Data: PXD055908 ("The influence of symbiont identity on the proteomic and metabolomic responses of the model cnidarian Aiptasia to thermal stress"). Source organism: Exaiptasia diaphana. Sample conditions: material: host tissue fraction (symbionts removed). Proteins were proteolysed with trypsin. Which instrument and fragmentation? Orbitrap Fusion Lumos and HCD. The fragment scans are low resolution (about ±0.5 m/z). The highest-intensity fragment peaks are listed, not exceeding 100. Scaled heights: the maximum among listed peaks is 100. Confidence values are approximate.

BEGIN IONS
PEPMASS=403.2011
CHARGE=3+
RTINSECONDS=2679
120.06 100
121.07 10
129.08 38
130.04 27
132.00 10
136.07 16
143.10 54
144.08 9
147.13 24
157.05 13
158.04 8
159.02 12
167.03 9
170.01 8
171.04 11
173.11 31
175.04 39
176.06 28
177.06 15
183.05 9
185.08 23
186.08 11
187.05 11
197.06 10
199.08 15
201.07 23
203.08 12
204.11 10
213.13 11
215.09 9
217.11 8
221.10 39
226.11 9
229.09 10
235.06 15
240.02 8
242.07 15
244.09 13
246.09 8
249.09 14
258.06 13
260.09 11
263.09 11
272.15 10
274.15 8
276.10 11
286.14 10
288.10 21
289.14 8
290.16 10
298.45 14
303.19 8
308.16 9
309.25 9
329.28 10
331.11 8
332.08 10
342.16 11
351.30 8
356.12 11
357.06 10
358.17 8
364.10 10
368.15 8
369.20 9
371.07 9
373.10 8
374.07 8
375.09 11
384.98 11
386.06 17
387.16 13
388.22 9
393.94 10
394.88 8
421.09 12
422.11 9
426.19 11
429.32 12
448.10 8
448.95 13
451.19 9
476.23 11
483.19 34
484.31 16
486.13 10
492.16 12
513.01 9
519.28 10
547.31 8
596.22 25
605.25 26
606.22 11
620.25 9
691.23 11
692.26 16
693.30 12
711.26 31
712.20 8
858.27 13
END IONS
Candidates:
* FTTFDLGGH(cam)R, probability 0.90
Modified residues: carbamidomethylation on H9 | Elemental formula: C54H78N16O16 | Calculated monoisotopic mass: 1206.5782 Da | Error: +2.7 ppm | Matched intensity: 23% | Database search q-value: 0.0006 | Source protein: small monomeric GTPase (A0A913Y9X5) | Position in protein: 66-75 | Order not shown by the fragments: F1-T2
Peaks accounted for:
y1	175.04
y2	369.20
y3	426.19
y4	483.19
y5	596.22
y6	711.26
y6(2+)	356.12
y7	858.27
b2	249.09
a2	221.10
imm F	120.06
y6 iso1	712.20